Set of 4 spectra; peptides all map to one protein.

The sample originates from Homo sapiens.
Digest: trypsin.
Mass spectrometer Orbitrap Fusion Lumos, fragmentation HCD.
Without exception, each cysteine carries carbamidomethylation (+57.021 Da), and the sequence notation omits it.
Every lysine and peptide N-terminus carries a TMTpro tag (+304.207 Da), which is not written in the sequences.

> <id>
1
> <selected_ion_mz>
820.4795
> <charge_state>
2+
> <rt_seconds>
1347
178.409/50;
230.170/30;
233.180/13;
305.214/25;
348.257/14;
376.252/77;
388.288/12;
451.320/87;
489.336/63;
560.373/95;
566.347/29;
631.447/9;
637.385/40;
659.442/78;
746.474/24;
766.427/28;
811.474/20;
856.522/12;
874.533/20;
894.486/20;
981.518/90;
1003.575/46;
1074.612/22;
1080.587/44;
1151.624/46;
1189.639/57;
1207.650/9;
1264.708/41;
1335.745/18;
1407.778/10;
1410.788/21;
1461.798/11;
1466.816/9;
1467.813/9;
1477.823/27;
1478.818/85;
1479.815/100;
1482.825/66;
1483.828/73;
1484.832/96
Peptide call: ALAVSQEADK
Confidence in the match: 99%
Labelled peaks:
ion	m/z
cleaved tag	305.21
a1	348.26
b1	376.25
y1	451.32
b2	489.34
b3	560.37
y2	566.35
a4	631.45
y3	637.39
b4	659.44
b5	746.47
y4	766.43
prec-H2O^2	811.47
b6-H2O	856.52
b6	874.53
y5	894.49
y6	981.52
b7	1003.58
b8	1074.61
y7	1080.59
y8	1151.62
b9	1189.64
y9	1264.71

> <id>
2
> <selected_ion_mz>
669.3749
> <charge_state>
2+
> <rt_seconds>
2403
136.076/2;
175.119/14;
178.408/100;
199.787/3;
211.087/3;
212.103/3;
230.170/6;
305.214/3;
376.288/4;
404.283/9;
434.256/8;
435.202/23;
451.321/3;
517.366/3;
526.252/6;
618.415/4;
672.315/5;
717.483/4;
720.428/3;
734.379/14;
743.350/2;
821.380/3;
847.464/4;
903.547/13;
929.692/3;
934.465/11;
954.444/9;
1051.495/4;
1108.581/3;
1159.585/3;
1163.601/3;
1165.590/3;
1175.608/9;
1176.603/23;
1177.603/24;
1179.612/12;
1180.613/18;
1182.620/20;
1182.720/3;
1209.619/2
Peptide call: VLTVADMER
Confidence in the match: 99%
Labelled peaks:
ion	m/z
y1	175.12
cleaved tag	305.21
a1	376.29
b1	404.28
y3	435.20
b2	517.37
b3	618.42
b4	717.48
y7	821.38
b6	903.55
y8	934.47

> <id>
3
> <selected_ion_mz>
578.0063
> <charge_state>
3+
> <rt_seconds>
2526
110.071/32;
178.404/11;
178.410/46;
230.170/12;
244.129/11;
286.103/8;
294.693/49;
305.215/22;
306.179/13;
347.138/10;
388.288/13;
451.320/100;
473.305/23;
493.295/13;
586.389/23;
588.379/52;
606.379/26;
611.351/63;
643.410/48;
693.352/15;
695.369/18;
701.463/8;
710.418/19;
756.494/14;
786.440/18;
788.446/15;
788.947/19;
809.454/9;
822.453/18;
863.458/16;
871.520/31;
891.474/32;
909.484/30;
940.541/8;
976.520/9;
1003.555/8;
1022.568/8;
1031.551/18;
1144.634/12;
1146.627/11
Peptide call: PALGIDCLHK
Confidence in the match: 99%
Labelled peaks:
ion	m/z
Imm-H	110.07
y2^2	294.69
cleaved tag	305.22
y1	451.32
b2	473.31
b3	586.39
y2	588.38
b4	643.41
y3	701.46
b5	756.49
b6	871.52
y5	976.52
a7	1003.56
b7	1031.55
b8	1144.63
y7	1146.63

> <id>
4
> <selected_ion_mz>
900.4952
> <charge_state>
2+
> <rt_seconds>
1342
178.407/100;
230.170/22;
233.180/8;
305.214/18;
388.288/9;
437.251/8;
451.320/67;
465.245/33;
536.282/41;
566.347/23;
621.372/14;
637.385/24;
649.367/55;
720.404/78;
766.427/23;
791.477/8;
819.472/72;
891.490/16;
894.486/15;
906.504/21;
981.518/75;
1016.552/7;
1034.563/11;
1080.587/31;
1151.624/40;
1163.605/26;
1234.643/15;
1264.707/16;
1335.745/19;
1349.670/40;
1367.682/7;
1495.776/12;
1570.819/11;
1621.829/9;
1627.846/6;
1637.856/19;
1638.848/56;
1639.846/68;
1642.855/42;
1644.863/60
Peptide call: CALAVSQEADK
Confidence in the match: 99%
Labelled peaks:
ion	m/z
cleaved tag	305.21
a1	437.25
y1	451.32
b1	465.25
b2	536.28
y2	566.35
a3	621.37
y3	637.39
b3	649.37
b4	720.40
y4	766.43
a5	791.48
b5	819.47
prec-H2O^2	891.49
y5	894.49
b6	906.50
y6	981.52
b7-H2O	1016.55
b7	1034.56
y7	1080.59
y8	1151.62
b8	1163.61
b9	1234.64
y9	1264.71
y10	1335.75
b10	1349.67

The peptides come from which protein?
T-complex protein 1 subunit epsilon (CCT5, P48643).

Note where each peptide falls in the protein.
VLTVADMER (193-201), CALAVSQEADK (429-439), ALAVSQEADK (430-439), PALGIDCLHK (487-496).

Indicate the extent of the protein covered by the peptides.
Residues covered: 30; residues in the protein: 541; coverage: 6%.